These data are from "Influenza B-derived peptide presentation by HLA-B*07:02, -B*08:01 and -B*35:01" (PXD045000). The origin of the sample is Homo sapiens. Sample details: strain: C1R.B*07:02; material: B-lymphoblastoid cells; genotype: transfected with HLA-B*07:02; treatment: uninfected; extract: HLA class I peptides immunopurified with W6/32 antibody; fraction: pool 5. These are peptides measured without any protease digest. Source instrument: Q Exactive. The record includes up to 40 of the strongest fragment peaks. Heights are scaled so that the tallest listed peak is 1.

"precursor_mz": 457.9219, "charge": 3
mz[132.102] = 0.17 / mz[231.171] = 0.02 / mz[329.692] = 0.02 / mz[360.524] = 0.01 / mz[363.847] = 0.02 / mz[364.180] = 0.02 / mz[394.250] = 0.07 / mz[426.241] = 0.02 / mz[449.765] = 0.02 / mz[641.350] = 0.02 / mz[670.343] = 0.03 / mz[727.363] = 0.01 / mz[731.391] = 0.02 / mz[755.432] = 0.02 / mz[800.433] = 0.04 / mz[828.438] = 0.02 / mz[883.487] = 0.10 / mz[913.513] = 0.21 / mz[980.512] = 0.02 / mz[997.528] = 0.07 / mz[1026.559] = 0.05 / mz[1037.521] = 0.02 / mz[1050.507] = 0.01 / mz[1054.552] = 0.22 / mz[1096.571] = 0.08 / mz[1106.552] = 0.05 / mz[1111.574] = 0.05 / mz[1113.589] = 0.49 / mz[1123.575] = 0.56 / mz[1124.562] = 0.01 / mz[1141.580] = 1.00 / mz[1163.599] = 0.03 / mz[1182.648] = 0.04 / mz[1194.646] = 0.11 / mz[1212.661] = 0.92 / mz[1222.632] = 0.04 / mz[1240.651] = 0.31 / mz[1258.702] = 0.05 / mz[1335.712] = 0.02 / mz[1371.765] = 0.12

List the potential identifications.
RPRTFPQNGSVL
Estimated confidence: 99%

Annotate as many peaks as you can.
132.102: y1
231.171: y2
329.692: b5^2
641.350: b5-NH3
755.432: b6
883.487: b7
980.512: b8-NH3
997.528: b8
1026.559: a9
1037.521: b9-NH3
1054.552: b9
1113.589: a10
1123.575: b10-H2O
1124.562: b10-NH3
1141.580: b10
1212.661: a11
1222.632: b11-H2O
1240.651: b11

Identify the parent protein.
Ski-like protein (SKIL, P12757), residues 235 to 246.